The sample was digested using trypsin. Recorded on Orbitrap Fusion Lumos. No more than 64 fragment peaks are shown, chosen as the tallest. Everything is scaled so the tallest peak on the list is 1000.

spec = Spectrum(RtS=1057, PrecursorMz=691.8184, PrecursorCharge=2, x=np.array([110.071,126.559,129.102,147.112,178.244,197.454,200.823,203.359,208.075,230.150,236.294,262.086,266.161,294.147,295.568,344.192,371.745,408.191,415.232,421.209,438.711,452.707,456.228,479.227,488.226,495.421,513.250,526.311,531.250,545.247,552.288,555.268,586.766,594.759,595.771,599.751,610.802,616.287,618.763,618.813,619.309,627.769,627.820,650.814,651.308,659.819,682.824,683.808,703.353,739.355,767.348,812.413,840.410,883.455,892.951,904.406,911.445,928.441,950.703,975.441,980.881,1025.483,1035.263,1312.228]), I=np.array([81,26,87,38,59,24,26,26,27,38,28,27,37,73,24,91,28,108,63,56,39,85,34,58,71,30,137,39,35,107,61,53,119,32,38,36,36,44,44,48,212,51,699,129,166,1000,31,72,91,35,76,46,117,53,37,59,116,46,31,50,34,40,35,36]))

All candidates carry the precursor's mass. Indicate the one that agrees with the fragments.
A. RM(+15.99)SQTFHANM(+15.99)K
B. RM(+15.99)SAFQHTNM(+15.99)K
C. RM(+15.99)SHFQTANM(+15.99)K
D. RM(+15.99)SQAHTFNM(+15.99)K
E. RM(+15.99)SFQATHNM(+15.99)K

Candidate A: RM(+15.99)SQTFHANM(+15.99)K. Looking at matched b and y ions, we get 12 for A, 7 for B, 10 for C, 8 for D and 7 for E.

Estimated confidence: confident, 99%
Fragment ions: 147.11 y1+ | 294.15 y2+ | 408.19 y3+ | 479.23 y4+ | 616.29 y5+ | 767.35 b6+ | 904.41 b7+ | 452.71 b7++ | 975.44 b8+ | 488.23 b8++ | 545.25 b9++ | 618.76 b10++ | 129.10 y1-H2O+ | 230.15 y2-CH4SO+ | 344.19 y3-CH4SO+ | 415.23 y4-CH4SO+ | 552.29 y5-CH4SO+ | 703.35 b6-CH4SO+ | 840.41 b7-CH4SO+ | 911.45 b8-CH4SO+ | 1025.48 b9-CH4SO+ | 739.36 a6+ | 659.82 parent-CH4SO++ | 110.07 imm H